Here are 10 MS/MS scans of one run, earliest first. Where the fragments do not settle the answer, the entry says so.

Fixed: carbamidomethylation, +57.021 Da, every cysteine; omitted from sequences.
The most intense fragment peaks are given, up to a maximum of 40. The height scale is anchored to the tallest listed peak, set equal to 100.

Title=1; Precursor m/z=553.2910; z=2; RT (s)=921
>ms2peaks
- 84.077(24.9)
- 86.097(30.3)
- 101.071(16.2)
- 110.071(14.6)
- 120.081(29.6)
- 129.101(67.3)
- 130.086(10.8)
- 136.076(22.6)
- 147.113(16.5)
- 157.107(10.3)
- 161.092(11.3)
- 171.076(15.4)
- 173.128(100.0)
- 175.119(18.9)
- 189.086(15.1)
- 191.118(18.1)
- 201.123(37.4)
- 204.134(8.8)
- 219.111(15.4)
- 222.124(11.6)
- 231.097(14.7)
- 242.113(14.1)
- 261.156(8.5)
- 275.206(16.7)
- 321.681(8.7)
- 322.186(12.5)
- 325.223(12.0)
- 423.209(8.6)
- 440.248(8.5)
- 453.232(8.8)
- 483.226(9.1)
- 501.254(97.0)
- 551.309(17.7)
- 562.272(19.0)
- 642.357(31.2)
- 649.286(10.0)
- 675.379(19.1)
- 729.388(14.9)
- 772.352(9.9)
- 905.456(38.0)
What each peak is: 173.128 a2, 129.101 y1-H2O, 905.456 y8, 201.123 b2, 86.097 imm(L/I), 275.206 y2, 147.113 y1, 130.086 y1-NH3, 453.232 y8++
Call: TVTEIGDDKK
Est. probability: 0.99
Modifications: none
Theoretical neutral mass: 1104.5663 Da
Precursor mass error: +1.1 ppm
Stretches of unproven order: T1-V2, T3-D8

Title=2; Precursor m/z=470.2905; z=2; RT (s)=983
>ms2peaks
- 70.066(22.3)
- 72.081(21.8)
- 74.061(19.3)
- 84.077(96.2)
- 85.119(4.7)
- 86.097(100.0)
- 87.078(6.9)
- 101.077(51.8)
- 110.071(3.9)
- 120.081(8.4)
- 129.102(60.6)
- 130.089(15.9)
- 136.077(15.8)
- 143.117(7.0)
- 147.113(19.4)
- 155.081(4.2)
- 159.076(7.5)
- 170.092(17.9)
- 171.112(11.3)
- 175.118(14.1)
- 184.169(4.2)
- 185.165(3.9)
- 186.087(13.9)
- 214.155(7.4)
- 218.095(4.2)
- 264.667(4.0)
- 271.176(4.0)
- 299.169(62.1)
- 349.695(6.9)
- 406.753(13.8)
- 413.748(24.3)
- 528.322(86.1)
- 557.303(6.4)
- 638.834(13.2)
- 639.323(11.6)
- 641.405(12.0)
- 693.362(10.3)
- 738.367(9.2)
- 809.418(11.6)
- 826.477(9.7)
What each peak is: 86.097 imm(L/I), 528.322 y4, 299.169 b3, 129.102 y1-H2O, 413.748 y7++, 70.066 imm(P), 147.113 y1, 186.087 internal-GQ, 641.405 y5, 171.112 b2, 826.477 y7, 143.117 a2, 271.176 a3, 264.667 y4++
Call: IGQIPQRK
Est. probability: 0.98
Modifications: none
Theoretical neutral mass: 938.5661 Da
Precursor mass error: +0.3 ppm
Stretches of unproven order: P5-R7

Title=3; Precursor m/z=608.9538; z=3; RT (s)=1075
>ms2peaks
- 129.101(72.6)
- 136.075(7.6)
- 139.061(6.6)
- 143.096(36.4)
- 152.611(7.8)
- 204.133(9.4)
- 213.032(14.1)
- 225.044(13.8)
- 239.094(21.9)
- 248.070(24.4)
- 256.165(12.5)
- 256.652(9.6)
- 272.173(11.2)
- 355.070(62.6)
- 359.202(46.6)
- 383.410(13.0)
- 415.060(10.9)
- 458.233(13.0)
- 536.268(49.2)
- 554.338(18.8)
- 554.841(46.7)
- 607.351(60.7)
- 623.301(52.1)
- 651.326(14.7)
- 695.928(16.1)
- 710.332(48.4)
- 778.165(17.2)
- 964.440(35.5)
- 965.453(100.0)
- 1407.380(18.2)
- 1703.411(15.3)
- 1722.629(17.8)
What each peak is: 129.101 y1-H2O, 623.301 y7, 536.268 y6, 710.332 y8, 256.165 b3, 204.133 y2
Call: AALEKPSSDDTSSGSTSGK
Est. probability: 0.90
Modifications: none
Theoretical neutral mass: 1823.8385 Da
Precursor mass error: +0.6 ppm
Source protein: 26S proteasome non-ATPase regulatory subunit 1 homolog (GSMUA_285150.1, A0A804HP16)
Stretches of unproven order: A1-L3, E4-T11, G14-S17, G18-K19

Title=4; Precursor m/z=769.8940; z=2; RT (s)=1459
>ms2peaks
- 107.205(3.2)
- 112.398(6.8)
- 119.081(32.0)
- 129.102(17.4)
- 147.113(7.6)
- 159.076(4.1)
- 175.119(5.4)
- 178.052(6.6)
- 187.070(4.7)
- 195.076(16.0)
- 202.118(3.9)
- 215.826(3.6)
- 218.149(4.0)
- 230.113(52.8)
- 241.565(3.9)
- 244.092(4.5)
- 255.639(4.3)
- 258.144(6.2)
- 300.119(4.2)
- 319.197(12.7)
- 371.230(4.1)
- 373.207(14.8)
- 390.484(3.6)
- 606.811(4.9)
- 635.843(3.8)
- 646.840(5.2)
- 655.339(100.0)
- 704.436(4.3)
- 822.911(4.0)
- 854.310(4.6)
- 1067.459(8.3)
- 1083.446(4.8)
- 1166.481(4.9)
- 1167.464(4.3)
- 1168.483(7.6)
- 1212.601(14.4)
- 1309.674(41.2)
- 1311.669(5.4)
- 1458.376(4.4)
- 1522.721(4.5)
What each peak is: 655.339 y12++, 230.113 b2, 1309.674 y12, 129.102 y1-H2O, 319.197 y3, 147.113 y1, 606.811 y11++, 187.070 internal-EG, 159.076 internal-EG-CO, 202.118 a2
Call: TQPPEEGRLPDATK
Est. probability: 0.90
Modifications: none
Theoretical neutral mass: 1537.7736 Da
Precursor mass error: -0.1 ppm
Stretches of unproven order: T1-Q2, P4-D11, A12-T13

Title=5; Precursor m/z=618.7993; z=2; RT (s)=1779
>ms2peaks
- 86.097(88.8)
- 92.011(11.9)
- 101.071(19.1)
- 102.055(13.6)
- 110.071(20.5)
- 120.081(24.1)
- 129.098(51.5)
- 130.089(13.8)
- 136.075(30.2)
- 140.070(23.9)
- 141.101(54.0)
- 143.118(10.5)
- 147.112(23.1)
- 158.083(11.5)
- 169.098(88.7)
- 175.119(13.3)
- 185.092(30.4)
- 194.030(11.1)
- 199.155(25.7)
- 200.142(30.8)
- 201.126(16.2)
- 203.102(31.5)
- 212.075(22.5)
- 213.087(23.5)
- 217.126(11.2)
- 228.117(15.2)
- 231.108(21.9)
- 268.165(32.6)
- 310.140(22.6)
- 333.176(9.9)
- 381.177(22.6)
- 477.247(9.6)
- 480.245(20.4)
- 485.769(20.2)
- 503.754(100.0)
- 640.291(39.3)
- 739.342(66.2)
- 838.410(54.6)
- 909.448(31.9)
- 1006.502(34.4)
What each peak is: 503.754 y9++, 739.342 y6, 838.410 y7, 1006.502 y9, 268.165 internal-PAV, 909.448 y8, 203.102 a2, 120.081 imm(F), 213.087 b2-H2O, 147.112 y1, 381.177 b4-H2O, 310.140 b3-H2O, 480.245 y4, 102.055 a1, 333.176 y3
Call: ETPAVVCFGEK
Est. probability: 0.99
Modifications: only the fixed ones
Theoretical neutral mass: 1235.5856 Da
Precursor mass error: -1.3 ppm
Stretches of unproven order: E1-T2, V6-C7, G9-E10

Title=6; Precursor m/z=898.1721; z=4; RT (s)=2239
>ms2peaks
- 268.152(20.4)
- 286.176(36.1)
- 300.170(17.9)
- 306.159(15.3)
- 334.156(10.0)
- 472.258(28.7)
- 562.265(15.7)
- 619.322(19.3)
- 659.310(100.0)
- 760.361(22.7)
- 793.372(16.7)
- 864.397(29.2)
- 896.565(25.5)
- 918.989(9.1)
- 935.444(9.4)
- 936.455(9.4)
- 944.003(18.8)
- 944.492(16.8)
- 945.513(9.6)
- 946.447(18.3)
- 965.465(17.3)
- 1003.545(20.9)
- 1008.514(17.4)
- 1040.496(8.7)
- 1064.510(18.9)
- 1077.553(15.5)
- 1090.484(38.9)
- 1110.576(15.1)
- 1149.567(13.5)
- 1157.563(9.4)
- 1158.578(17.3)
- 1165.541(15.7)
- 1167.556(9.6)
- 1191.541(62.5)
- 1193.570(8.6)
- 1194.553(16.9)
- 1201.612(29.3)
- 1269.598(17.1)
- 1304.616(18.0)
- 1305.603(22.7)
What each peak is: 659.310 y6, 1191.541 y11, 1090.484 y10, 286.176 b3, 472.258 b4, 760.361 y7, 619.322 b5, 1064.510 y19++, 946.447 y8, 1304.616 y12, 300.170 internal-LW, 562.265 y5, 306.159 internal-WF-CO, 334.156 internal-WF
Call: TALWFWM(ox)TPQSPKPSCHDVITGSWTPSNADR
Est. probability: 0.80

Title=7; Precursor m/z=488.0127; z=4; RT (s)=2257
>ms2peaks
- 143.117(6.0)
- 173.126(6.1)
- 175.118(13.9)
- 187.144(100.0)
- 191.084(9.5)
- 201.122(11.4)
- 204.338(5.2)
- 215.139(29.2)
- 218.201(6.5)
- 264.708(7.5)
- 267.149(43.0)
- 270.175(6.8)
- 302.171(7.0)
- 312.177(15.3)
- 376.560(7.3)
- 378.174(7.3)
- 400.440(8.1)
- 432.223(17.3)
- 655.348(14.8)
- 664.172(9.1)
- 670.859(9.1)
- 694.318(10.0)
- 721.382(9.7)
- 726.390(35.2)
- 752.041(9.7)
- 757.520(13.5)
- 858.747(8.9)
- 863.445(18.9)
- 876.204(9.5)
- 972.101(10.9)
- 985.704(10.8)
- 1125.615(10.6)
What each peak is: 187.144 a2, 726.390 y6, 215.139 b2, 863.445 y7, 432.223 y7++, 312.177 y2, 655.348 y5, 175.118 y1, 201.122 internal-SL, 302.171 internal-TSL, 173.126 internal-SL-CO
Call: TLFFTSLLYHATLEHR
Est. probability: 0.90
Modifications: none
Theoretical neutral mass: 1948.0207 Da
Precursor mass error: +0.5 ppm
Stretches of unproven order: T1-L2, F3-Y9, T12-E14

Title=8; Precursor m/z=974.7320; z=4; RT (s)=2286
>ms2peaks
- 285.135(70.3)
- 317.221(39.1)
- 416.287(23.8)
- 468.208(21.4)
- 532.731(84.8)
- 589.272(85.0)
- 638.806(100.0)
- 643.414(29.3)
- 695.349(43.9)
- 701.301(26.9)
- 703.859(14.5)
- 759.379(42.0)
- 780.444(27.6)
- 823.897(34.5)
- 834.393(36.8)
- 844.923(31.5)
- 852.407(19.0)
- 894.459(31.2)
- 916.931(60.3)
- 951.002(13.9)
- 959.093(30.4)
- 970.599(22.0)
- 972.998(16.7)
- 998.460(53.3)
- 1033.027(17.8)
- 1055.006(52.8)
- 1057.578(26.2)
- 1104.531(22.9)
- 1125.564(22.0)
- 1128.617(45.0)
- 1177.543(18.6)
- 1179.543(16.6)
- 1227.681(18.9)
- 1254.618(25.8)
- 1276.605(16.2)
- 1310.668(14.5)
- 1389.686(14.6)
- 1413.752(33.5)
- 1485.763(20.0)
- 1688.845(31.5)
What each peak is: 638.806 b13++, 589.272 b12++, 532.731 b11++, 285.135 b2, 916.931 b18++, 998.460 b19++, 1055.006 b20++, 1128.617 y11, 695.349 b14++, 759.379 b15++, 317.221 y3, 823.897 b16++, 1413.752 y14, 1688.845 y17, 844.923 y17++, 894.459 y18++, 643.414 y7, 701.301 b8, 1057.578 y10, 416.287 y4, 1104.531 b21++, 1125.564 y22++, 468.208 b10++, 852.407 b17++, 1227.681 y12, 1177.543 b12, 1276.605 b13, 1389.686 b14, 1310.668 y25++, 951.002 y19++
Call: HFGGSGGTPHEIVLQEGEYLVGM(ox)AGEVANYHGAVVLGK
Est. probability: 0.99
Modifications: oxidation on M23
Theoretical neutral mass: 3894.8999 Da
Precursor mass error: -0.3 ppm
Source protein: (wild Malaysian banana) hypothetical protein (GSMUA_228920.1, A0A804KI35)
Stretches of unproven order: H1-F2, G3-T8, P9-H10, G22-A24, G25-E26, N29-H31, G32-V34, L36-K38

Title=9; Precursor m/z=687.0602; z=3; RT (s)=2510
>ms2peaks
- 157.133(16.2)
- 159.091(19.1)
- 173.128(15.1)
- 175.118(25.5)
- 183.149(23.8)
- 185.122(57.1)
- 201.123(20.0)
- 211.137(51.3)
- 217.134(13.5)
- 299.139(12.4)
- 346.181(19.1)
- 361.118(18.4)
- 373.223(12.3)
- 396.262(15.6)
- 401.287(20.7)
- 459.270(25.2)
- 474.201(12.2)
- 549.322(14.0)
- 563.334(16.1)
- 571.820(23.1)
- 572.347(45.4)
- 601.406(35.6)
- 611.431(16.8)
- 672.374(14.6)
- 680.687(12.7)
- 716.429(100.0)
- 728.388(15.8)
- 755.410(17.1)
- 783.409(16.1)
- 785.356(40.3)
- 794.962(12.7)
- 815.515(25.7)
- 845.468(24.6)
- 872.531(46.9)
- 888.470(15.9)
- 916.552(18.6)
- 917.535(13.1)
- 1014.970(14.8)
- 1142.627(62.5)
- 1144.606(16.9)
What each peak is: 716.429 y6, 601.406 y5, 815.515 y7, 175.118 y1, 401.287 y3, 916.552 y8, 157.133 a2, 672.374 b13++, 373.223 internal-PFK
Call: LAVGMPFKDLATVDSILLR
Est. probability: 0.90
Modifications: none
Theoretical neutral mass: 2058.1547 Da
Precursor mass error: +2.0 ppm
Stretches of unproven order: L1-A11, S15-I16

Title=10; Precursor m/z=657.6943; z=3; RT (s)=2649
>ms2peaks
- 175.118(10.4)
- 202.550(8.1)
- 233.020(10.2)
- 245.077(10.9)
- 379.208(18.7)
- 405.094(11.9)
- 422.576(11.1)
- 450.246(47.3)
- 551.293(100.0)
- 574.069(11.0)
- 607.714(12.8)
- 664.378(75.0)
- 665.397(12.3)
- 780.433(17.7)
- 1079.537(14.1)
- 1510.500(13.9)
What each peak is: 551.293 y5, 664.378 y6, 450.246 y4, 379.208 y3, 780.433 b6, 245.077 internal-DE, 175.118 y1
Call: KYDILFIADEVITAFGR
Est. probability: 0.90
Modifications: none
Theoretical neutral mass: 1970.0513 Da
Precursor mass error: +4.9 ppm
Stretches of unproven order: K1-F6, I7-V11, F15-G16

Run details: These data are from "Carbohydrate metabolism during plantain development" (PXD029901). The sample was prepared from Musa AAB Group. Conditions of this sample: material: fruit pulp; extract: phenol extraction, ammonium acetate precipitation, tryptic digest. Cleavage enzyme: trypsin. Analysis was carried out on Q Exactive.